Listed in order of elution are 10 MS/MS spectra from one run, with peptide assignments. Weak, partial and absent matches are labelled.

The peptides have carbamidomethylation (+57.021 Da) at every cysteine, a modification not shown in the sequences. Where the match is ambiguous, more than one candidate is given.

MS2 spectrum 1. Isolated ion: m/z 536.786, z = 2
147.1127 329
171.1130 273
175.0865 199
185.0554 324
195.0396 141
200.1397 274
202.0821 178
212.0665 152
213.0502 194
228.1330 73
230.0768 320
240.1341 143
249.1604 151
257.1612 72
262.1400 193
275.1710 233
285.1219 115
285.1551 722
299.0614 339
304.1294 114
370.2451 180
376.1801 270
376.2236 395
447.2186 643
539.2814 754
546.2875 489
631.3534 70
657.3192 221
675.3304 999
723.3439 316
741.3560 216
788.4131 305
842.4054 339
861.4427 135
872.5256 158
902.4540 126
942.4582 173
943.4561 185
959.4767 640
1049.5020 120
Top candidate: IGNIEVANDK
Assignment confidence: firm
Formula: C45H77N13O17; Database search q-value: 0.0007; Protein's organism: Bdellovibrio bacteriovorus
Ion assignments: 147.1127 (y1 +K), 262.1400 (y2 +D), 376.1801 (y3 +N), 447.2186 (y4 +A), 546.2875 (y5 +V), 675.3304 (y6 +E), 788.4131 (y7 +I), 902.4540 (y8 +N), 959.4767 (y9 +G), 171.1130 (b2 +IG), 285.1551 (b3 +N), 657.3192 (y6-H2O), 942.4582 (y9-NH3), 257.1612 (a3), 200.1397 (int(NI-CO)), 202.0821 (int(ND-CO)), 228.1330 (int(NI)), 230.0768 (int(ND)), 943.4561 (y9-NH3+i)

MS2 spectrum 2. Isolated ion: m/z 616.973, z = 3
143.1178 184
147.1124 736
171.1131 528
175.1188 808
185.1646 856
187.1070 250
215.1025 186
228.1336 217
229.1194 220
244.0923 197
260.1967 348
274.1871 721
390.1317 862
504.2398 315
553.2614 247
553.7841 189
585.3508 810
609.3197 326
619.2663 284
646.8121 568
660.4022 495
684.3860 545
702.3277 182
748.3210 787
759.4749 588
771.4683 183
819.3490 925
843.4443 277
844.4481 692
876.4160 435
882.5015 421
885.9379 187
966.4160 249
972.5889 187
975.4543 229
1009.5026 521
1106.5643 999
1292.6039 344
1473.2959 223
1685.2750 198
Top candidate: KVIDVEPTFAEDEAER picked at isotope +1
Assignment confidence: good
Formula: C80H126N20O30; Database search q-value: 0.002; Protein's organism: Bdellovibrio bacteriovorus
Ion assignments: 175.1188 (y1 +R), 504.2398 (y4 +EAE), 619.2663 (y5 +D), 748.3210 (y6 +E), 819.3490 (y7 +A), 966.4160 (y8 +F), 684.3860 (b6), 882.5015 (b8 +PT)

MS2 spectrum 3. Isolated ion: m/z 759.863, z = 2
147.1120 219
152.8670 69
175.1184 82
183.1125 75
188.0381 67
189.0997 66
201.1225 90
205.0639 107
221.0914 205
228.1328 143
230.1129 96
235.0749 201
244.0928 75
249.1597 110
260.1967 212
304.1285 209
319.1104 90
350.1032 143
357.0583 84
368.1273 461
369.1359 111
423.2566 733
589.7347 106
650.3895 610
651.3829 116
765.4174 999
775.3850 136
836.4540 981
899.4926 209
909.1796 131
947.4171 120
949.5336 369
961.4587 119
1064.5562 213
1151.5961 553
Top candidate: YGM[Oxidation]SDLAN[Deamidated]GAVYIK
Assignment confidence: firm
Formula: C67H103N15O23S; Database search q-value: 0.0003; Protein's organism: Bdellovibrio bacteriovorus
Ion assignments: 147.1120 (y1 +K), 260.1967 (y2 +I), 423.2566 (y3 +Y), 650.3895 (y6 +GAV), 765.4174 (y7 +N[Deamidated]), 836.4540 (y8 +A), 949.5336 (y9 +L), 1064.5562 (y10 +D), 1151.5961 (y11 +S), 221.0914 (b2 +YG), 368.1273 (b3 +M[Oxidation]), 304.1285 (b3-CH4SO), 205.0639 (int(GM[Oxidation])), 228.1328 (int(GAV)), 235.0749 (int(M[Oxidation]S)), 244.0928 (int(AN[Deamidated]G)), 350.1032 (int(M[Oxidation]SD))

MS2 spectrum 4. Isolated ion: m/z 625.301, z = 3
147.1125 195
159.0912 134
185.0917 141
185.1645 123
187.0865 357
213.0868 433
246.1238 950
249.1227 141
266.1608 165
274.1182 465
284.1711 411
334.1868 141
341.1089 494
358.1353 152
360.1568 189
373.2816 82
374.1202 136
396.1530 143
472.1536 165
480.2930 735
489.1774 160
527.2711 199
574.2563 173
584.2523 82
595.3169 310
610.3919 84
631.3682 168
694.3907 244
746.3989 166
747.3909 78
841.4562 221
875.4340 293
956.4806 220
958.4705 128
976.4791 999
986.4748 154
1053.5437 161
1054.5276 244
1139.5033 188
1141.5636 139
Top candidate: QDNMIESPDFVDPVHK picked at isotope +3
Assignment confidence: good
Formula: C81H123N21O28S; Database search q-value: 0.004; Protein's organism: Bdellovibrio bacteriovorus
Ion assignments: 147.1125 (y1 +K), 284.1711 (y2 +H), 480.2930 (y4 +PV), 595.3169 (y5 +D), 694.3907 (y6 +V), 841.4562 (y7 +F), 956.4806 (y8 +D), 1053.5437 (y9 +P), 527.2711 (y9(2+)), 358.1353 (b3 +QDN), 489.1774 (b4 +M), 266.1608 (y2-H2O), 341.1089 (b3-NH3), 472.1536 (b4-NH3), 584.2523 (b5-H2O), 334.1868 (int(PVH)), 360.1568 (int(PDF))

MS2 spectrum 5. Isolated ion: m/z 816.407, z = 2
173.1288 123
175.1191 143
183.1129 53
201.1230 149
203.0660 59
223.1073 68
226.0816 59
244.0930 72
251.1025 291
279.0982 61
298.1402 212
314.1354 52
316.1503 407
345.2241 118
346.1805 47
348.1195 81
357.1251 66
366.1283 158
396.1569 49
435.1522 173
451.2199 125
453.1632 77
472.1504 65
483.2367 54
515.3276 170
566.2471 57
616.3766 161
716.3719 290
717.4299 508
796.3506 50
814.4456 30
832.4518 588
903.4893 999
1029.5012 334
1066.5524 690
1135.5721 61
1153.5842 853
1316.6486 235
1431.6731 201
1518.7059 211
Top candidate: ISDYSYADTTGLGIR
Assignment confidence: good
Formula: C71H110N18O26; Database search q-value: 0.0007; Protein's organism: Bdellovibrio bacteriovorus
Ion assignments: 175.1191 (y1 +R), 345.2241 (y3 +GI), 515.3276 (y5 +GL), 616.3766 (y6 +T), 717.4299 (y7 +T), 832.4518 (y8 +D), 903.4893 (y9 +A), 1066.5524 (y10 +Y), 1153.5842 (y11 +S), 1316.6486 (y12 +Y), 1431.6731 (y13 +D), 1518.7059 (y14 +S), 201.1230 (b2 +IS), 316.1503 (b3 +D), 566.2471 (b5 +YS), 814.4456 (y8-H2O), 1135.5721 (y11-H2O), 183.1129 (b2-H2O), 298.1402 (b3-H2O), 173.1288 (a2), 203.0660 (int(SD)), 223.1073 (int(YS-CO)), 251.1025 (int(YS)), 279.0982 (int(DY)), 348.1195 (int(SDY-H2O)), 366.1283 (int(SDY)), 453.1632 (int(SDYS))

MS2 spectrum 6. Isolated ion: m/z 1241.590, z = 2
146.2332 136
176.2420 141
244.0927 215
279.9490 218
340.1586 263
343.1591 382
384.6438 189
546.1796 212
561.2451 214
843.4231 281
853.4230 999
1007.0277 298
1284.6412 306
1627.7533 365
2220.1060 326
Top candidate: ENVIHGYYGYGQVFPQNYFGK picked at isotope +2
Assignment confidence: tentative
Ion assignments: 853.4230 (y7), 1284.6412 (y11), 244.0927 (b2 +EN), 343.1591 (b3 +V), 1627.7533 (b14), 340.1586 (int(PQN))

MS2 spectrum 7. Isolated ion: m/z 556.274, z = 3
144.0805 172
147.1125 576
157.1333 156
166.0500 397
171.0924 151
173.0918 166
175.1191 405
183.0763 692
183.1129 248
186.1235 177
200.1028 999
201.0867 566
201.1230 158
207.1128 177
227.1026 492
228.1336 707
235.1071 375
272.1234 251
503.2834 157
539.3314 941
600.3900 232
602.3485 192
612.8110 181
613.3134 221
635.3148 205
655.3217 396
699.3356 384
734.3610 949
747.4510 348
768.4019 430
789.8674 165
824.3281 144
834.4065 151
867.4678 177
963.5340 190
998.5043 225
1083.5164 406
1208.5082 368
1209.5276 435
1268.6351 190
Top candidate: AQAEAILDCAVENIK plus a sodium ion in place of a proton (+21.982 Da), site not determined
Assignment confidence: tentative
Ion assignments: 147.1125 (y1 +K), 503.2834 (y4 +ENI), 602.3485 (y5 +V), 1083.5164 (y9), 734.3610 (y13(2+)), 200.1028 (b2 +AQ), 834.4065 (b8), 789.8674 (y14-NH3(2+)), 183.0763 (b2-NH3), 272.1234 (int(AEA))

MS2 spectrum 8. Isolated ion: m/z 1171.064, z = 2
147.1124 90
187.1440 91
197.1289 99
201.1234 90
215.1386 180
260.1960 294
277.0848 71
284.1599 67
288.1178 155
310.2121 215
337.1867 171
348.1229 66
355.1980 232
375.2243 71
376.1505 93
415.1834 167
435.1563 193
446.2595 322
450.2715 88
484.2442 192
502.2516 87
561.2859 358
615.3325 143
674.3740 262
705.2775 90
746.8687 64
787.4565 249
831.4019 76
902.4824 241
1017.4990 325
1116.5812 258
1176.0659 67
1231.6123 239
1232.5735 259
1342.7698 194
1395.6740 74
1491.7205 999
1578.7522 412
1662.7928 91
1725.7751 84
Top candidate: ITLSAEM[Oxidation]SPYDVDDLLDADIK picked at isotope +1
Assignment confidence: firm
Formula: C101H162N22O39S; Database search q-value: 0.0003
Ion assignments: 147.1124 (y1 +K), 260.1960 (y2 +I), 375.2243 (y3 +D), 446.2595 (y4 +A), 561.2859 (y5 +D), 674.3740 (y6 +L), 787.4565 (y7 +L), 902.4824 (y8 +D), 1017.4990 (y9 +D), 1116.5812 (y10 +V), 1231.6123 (y11 +D), 1491.7205 (y13 +PY), 1578.7522 (y14 +S), 1725.7751 (y15 +M[Oxidation]), 215.1386 (b2 +IT), 615.3325 (b6), 197.1289 (b2-H2O), 310.2121 (b3-H2O), 831.4019 (b8-H2O), 187.1440 (a2), 201.1234 (int(LS)), 277.0848 (int(EM[Oxidation])), 288.1178 (int(SAE)), 348.1229 (int(AEM[Oxidation])), 376.1505 (int(PYD)), 415.1834 (int(LDAD)), 435.1563 (int(SAEM[Oxidation]))

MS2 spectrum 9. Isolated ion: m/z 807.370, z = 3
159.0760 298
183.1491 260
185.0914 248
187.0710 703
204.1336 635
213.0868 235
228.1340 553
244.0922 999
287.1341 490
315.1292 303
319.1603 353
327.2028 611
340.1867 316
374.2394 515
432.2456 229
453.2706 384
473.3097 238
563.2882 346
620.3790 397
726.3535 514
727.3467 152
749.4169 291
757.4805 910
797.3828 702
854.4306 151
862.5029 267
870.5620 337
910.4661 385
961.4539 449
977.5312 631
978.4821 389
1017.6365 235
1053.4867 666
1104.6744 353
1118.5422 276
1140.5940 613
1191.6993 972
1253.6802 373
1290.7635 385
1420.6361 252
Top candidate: GEGAPSPIYEGEDSVIAYMLDGK plus a sodium ion in place of a proton (+21.982 Da), site not determined
Assignment confidence: good
Ion assignments: 204.1336 (y2 +GK), 319.1603 (y3 +D), 432.2456 (y4 +L), 563.2882 (y5 +M), 726.3535 (y6 +Y), 797.3828 (y7 +A), 910.4661 (y8 +I), 961.4539 (y17(2+)), 1053.4867 (y19(2+) +PS), 187.0710 (b2 +GE), 244.0922 (b3 +G), 315.1292 (b4 +A), 159.0760 (a2), 287.1341 (a4)

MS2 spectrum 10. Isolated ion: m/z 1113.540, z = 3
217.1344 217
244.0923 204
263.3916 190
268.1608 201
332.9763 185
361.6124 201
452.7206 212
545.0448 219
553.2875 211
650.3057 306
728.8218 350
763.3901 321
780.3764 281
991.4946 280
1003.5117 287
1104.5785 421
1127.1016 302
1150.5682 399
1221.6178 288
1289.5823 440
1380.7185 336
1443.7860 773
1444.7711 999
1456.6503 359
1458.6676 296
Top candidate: MIFQSEREPGNPFYQMYILDLITGDTTR picked at isotope +3
Assignment confidence: speculative
Alternatives: MIFQSEREPGNPFYQ[Deamidated]MYILDLITGDTTR picked at isotope +2, speculative
Ion assignments under the best match: 650.3057 (y6), 763.3901 (y7 +I), 991.4946 (y9 +DL), 1104.5785 (y10 +L), 1380.7185 (y12 +YI), 1289.5823 (b11), 217.1344 (a2)

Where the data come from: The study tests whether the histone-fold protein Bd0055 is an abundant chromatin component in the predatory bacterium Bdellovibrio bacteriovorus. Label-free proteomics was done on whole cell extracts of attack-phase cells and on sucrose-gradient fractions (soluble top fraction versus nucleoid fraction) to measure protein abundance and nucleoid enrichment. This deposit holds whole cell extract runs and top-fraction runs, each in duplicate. Experimental condition: organism: Bdellovibrio bacteriovorus; material: cells; extract: whole cell extract; method: Q Exactive, HCD, 120 min gradient. Proteins were digested with trypsin. MS2 fragmentation method: HCD.